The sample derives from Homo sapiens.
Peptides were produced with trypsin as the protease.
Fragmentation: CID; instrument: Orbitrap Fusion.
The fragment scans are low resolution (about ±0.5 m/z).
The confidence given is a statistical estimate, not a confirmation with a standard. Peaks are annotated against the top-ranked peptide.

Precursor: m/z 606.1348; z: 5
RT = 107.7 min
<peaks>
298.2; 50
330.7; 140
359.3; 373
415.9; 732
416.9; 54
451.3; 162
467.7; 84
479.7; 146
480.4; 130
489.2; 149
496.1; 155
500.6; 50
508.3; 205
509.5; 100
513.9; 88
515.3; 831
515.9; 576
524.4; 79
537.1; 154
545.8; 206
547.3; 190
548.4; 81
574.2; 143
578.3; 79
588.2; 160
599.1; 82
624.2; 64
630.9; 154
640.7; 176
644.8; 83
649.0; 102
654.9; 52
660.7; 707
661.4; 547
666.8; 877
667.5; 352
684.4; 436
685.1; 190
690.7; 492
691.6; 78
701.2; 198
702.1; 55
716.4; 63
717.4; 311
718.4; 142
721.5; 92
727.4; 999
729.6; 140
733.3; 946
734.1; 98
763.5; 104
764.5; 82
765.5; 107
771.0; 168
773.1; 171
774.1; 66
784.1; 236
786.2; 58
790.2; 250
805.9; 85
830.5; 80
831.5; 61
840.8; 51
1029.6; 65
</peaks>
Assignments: 451.3: y1, 508.3: y2, 298.2: y3²⁺, 729.6: y12²⁺, 773.1: y13²⁺, 515.9: y13³⁺, 666.8: y18³⁺, 690.7: y19³⁺, 771.0: y21³⁺, 547.3: b3, 717.4: b5, 830.5: b6, 415.9: b6²⁺, 1029.6: b8, 733.3: y20³⁺ or b13-H2O²⁺, 548.4: b3+i, 718.4: b5+i
Peptide: [TMTpro]-GGQIGLQAPGLSVSGPQGHLESGSGK[TMTpro]
ID confidence: high
PTMs: a TMTpro tag on the N-terminus and a TMTpro tag on K26
Intensity explained: 38%
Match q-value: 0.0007
Neutral mass: 3025.638 Da